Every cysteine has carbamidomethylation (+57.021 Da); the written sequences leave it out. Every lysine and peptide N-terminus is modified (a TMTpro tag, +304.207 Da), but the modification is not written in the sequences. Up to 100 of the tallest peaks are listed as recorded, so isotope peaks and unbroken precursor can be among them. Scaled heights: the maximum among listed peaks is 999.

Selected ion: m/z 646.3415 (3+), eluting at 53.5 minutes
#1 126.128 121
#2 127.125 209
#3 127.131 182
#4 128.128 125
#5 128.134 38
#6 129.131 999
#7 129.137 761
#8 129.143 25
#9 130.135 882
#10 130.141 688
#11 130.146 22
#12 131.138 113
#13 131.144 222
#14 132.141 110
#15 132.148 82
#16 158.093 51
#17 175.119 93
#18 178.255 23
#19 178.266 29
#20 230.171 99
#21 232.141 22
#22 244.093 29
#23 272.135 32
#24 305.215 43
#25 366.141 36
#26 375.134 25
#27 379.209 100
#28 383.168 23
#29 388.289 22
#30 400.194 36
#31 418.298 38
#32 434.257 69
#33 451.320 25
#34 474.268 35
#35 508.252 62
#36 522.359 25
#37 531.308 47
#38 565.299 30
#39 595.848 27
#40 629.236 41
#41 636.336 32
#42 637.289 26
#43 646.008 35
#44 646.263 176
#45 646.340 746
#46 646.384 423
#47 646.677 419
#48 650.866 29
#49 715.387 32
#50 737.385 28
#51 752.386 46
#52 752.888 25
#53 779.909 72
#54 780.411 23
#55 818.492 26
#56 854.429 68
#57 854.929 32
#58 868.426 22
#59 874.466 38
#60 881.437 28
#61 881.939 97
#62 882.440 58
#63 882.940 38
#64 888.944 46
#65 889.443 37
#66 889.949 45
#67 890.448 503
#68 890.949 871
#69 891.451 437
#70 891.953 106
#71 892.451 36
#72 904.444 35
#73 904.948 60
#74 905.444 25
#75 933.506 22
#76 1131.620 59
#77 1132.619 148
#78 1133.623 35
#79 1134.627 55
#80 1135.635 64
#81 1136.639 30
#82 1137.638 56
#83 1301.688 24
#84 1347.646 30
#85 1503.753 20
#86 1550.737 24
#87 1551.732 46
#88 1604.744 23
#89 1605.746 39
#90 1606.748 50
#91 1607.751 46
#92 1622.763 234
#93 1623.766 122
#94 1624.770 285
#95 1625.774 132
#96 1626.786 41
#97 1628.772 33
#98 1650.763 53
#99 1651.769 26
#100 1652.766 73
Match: EMATMKEEFGR - firm, 99%
Formula: C71[13C]14H139N17[15N]4O25S2
Monoisotopic mass: 1936.0043 Da
Explained intensity: 54%
Protein's organism: Mus musculus
Precursor neutral mass: 1936.003 Da
Stretches of unproven order: none
Fragment assignments:
* 126.128 = reporter
* 127.125 = reporter
* 127.131 = reporter
* 128.128 = reporter
* 128.134 = reporter
* 129.131 = reporter
* 129.137 = reporter
* 129.143 = reporter
* 130.135 = reporter
* 130.141 = reporter
* 130.146 = reporter
* 131.138 = reporter
* 131.144 = reporter
* 132.141 = reporter
* 132.148 = reporter
* 158.093 = y1-NH3+
* 175.119 = y1+
* 232.141 = y2+
* 305.215 = whole tag
* 379.209 = y3+
* 434.257 = b1+
* 508.252 = y4+
* 565.299 = b2+
* 636.336 = b3+
* 637.289 = y5+
* 646.340 = prec+++
* 646.677 = prec+++ iso1
* 650.866 = b6++
* 715.387 = b7++
* 737.385 = b4+
* 752.386 = y10++
* 752.888 = y10++ iso1
* 779.909 = b8++
* 780.411 = b8++ iso1
* 868.426 = b5+
* 1301.688 = y8+
* 1503.753 = y10+

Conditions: Sampled organism(s): Mus musculus. Conditions of this sample: material: heart. The protease here was trypsin. The instrument in this experiment was Orbitrap Fusion Lumos; ions were fragmented by HCD.